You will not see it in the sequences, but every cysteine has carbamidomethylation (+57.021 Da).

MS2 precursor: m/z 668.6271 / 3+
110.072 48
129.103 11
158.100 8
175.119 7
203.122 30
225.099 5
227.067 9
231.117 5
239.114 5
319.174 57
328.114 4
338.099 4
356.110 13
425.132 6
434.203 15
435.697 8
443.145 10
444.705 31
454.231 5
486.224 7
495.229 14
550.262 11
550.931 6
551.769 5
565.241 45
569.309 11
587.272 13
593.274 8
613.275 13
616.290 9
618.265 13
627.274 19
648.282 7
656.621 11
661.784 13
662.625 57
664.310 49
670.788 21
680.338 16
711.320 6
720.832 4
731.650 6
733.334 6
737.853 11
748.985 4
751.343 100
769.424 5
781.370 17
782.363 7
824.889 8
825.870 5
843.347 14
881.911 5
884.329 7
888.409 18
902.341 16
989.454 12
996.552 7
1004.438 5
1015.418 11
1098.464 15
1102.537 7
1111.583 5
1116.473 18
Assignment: [Gln->pyro-Glu]-QDESSDKEITHSVMDSGR 0.99
Modified residues: cyclisation to pyroglutamate on the N-terminus | Theoretical neutral mass: 2002.8538 Da | Mass error: +2.8 ppm | Intensity explained: 85% | Bonds covered: 15 of 17 | Taxon: Homo sapiens
Peaks accounted for: imm H 110.072; y1+ 175.119; VM-CO internal 203.122; HS internal 225.099; b2+ 227.067; VM internal 231.117; TH internal 239.114; y3+ 319.174; a3+ 328.114; b3-H2O+ 338.099; b3+ 356.110; b4-H2O+ 425.132; y4+ 434.203; y8-H2O++ 435.697; b4+ 443.145; y8++ 444.705; y9-H2O++ 486.224; y9++ 495.229; y15+++ 550.262; y10++ 551.769; y5+ 565.241; y16+++ 593.274; y11++ 616.290; b11-H2O++ 618.265; b11++ 627.274; b12-H2O++ 661.784; precursor-H2O+++ 662.625; y6+ 664.310; b12++ 670.788; y12++ 680.338; b13-H2O++ 711.320; y7-H2O+ 733.334; y13++ 737.853; y7+ 751.343; y14++ 781.370; y15++ 824.889; b15++ 843.347; b8-H2O+ 884.329; y8+ 888.409; b8+ 902.341; y9+ 989.454; b9+ 1015.418; b10-H2O+ 1098.464; y10+ 1102.537; b10+ 1116.473

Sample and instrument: organism=Homo sapiens. Fragmentation by HCD.